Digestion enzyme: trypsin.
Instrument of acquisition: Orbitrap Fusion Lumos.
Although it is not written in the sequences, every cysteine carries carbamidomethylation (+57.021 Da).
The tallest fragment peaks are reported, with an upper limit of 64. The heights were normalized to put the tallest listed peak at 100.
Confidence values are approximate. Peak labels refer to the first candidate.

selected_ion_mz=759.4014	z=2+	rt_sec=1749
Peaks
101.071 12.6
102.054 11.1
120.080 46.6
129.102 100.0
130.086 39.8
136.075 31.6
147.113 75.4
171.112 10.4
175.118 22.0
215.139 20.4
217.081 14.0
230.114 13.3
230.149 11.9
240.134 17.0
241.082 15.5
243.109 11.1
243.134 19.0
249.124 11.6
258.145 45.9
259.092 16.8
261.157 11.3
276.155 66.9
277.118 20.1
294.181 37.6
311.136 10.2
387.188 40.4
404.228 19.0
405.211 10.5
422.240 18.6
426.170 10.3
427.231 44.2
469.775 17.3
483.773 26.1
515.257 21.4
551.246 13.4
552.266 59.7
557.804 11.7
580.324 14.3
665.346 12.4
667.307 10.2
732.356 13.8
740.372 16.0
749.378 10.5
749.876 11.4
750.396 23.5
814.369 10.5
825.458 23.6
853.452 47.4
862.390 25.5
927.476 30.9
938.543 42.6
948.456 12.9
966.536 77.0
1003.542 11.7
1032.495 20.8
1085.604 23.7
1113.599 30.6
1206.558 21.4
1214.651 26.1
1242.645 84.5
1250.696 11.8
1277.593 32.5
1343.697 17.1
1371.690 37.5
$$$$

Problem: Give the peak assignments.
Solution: immonium Q = 101.071 | immonium E = 102.054 | immonium F = 120.080 | y1-H2O = 129.102 | y1-NH3 = 130.086 | y1 = 147.113 | b2 = 230.114 | int EE-H2O = 241.082 | int FE-CO = 249.124 | y2-H2O = 258.145 | int EE = 259.092 | int IF = 261.157 | y2 = 276.155 | int FE = 277.118 | y3-H2O = 387.188 | b7²⁺ = 427.231 | b8²⁺ = 483.773 | b4 = 515.257 | y4 = 552.266 | y9²⁺ = 580.324 | y5 = 665.346 | b6 = 740.372 | precursor-H2O²⁺ = 750.396 | a7 = 825.458 | b7 = 853.452 | a8 = 938.543 | b8 = 966.536 | y8 = 1003.542 | a9 = 1085.604 | b9 = 1113.599 | a10 = 1214.651 | b10 = 1242.645 | a11 = 1343.697 | b11 = 1371.690

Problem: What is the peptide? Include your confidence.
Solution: TQERPQLIFEEK (99%)
Likely also present: IEASSGLSDEEINR, 2+, precursor 760.36. Ions: y1 = 175.118 | b2 = 243.134 | y7 = 862.390 | y9 = 1032.495 | y11 = 1206.558 | y12 = 1277.593